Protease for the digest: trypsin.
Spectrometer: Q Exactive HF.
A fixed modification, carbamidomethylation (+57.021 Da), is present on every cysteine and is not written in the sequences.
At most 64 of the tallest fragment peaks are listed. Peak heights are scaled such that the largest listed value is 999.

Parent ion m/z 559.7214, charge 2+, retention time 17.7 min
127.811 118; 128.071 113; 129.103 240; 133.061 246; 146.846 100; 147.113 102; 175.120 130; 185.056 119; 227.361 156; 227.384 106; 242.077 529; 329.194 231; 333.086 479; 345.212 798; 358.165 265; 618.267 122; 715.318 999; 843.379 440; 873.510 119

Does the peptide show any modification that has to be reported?
No modifications to list.

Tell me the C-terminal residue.
R, that is, arginine.

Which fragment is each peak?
[(175.120, "y1"), (329.194, "y3"), (618.267, "y5"), (715.318, "y6"), (358.165, "y6++"), (843.379, "y8"), (333.086, "b3")]

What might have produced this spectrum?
{"DCGAPCEPGR": "99%"}

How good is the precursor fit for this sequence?
m/z calculated: 559.7213. Resulting error: +0.2 ppm.

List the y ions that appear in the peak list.
y1, y3, y5, y6 and y8.